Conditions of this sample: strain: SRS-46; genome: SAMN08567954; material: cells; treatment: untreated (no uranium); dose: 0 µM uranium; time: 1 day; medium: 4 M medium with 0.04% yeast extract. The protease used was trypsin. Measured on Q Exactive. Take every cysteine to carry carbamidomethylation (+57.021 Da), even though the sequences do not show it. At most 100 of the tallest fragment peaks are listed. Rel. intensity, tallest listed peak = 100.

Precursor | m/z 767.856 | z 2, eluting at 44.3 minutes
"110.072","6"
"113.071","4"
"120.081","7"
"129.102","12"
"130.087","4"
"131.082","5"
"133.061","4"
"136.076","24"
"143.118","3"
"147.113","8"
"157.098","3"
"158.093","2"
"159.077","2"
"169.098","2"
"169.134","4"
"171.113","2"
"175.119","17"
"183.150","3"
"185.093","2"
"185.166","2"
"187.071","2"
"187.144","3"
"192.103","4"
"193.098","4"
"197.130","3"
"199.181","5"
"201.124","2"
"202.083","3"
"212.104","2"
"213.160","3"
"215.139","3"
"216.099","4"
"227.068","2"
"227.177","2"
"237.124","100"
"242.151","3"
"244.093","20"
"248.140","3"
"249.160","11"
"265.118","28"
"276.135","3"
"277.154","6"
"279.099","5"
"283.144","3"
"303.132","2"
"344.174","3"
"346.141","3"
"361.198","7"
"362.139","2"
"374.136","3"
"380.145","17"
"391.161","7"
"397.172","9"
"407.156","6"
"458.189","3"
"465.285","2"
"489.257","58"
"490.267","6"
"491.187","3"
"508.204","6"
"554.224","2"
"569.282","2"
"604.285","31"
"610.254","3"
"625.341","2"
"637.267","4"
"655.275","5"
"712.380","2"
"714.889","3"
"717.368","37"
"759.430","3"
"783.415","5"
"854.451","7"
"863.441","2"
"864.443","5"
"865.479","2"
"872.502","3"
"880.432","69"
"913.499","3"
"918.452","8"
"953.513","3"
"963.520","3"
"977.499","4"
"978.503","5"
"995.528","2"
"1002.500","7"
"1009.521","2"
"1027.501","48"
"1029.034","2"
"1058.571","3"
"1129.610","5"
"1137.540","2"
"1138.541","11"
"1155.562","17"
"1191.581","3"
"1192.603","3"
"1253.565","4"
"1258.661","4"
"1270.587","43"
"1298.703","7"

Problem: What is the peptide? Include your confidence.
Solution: TYDQFYIDGAWR (confidence 99%)

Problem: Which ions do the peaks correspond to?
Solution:
a2 237.124
y7 880.432
y4 489.257
y8 1027.501
y10 1270.587
y6 717.368
y5 604.285
b2 265.118
Y immonium 136.076
int DQ 244.093
y9 1155.562
b3 380.145
y1 175.119
int YI-CO 249.160
y9-NH3 1138.541
F immonium 120.081
y2 361.198
int DQF 391.161
int YI 277.154
int YDQ 407.156
b4 508.204
int YD 279.099
b5 655.275
y10-NH3 1253.565
b5-H2O 637.267
int DQ-CO 216.099
int QF 276.135
y2-NH3 344.174
int QF-CO 248.140
int YDQF 554.224
y1-NH3 158.093
y9-H2O++ 569.282
y9-H2O 1137.540

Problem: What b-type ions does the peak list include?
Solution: b2, b3, b4 and b5.

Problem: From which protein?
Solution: Aldehyde dehydrogenase family protein (DF015_24985, A0AB74D6G5, Burkholderia ubonensis), residues 3 to 14; number of other genes with the same peptide: 13.